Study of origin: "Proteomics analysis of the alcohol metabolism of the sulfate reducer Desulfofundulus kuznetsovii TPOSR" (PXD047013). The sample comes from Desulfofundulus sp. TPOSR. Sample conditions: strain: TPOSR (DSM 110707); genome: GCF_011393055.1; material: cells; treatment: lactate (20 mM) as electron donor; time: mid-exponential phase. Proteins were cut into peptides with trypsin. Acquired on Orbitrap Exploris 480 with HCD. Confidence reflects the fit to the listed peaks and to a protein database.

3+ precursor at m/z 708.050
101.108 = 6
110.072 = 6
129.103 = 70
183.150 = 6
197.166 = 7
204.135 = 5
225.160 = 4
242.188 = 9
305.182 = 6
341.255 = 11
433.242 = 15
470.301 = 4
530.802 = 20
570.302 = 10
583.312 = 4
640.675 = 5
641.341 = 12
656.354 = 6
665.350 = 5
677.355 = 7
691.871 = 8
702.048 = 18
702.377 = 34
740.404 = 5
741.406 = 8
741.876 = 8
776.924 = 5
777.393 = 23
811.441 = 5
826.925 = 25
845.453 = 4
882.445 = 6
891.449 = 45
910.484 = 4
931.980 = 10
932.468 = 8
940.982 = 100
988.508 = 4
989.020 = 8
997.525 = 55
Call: KLVEVAEREGAEAVAHGATGK - 0.99
Monoisotopic mass: 2121.1178 Da
Intensity explained: 93%
Bonds covered: 15 of 20
Source protein: Argininosuccinate synthase (argG, A0A1M6J1U4)
Order not shown by the fragments: R8-E12, G17-A18
Peak assignments: 101.108 is a1, 110.072 is immonium H, 129.103 is y1-H2O, 204.135 is y2, 225.160 is b2-NH3, 242.188 is b2, 305.182 is y3, 341.255 is b3, 433.242 is y5, 470.301 is b4, 570.302 is y6, 583.312 is b11-NH3++, 641.341 is y7, 656.354 is b12++, 665.350 is y20+++, 677.355 is y14++, 691.871 is b13++, 702.048 is precursor-H2O+++, 702.377 is precursor-NH3+++, 740.404 is y8, 741.406 is b14++, 741.876 is y15++, 776.924 is b15++, 777.393 is y16++, 811.441 is y9, 826.925 is y17++, 845.453 is b16++, 882.445 is y18-H2O++, 891.449 is y18++, 931.980 is y19-H2O++, 932.468 is y19-NH3++, 940.982 is y19++, 988.508 is b20++, 989.020 is y20-NH3++, 997.525 is y20++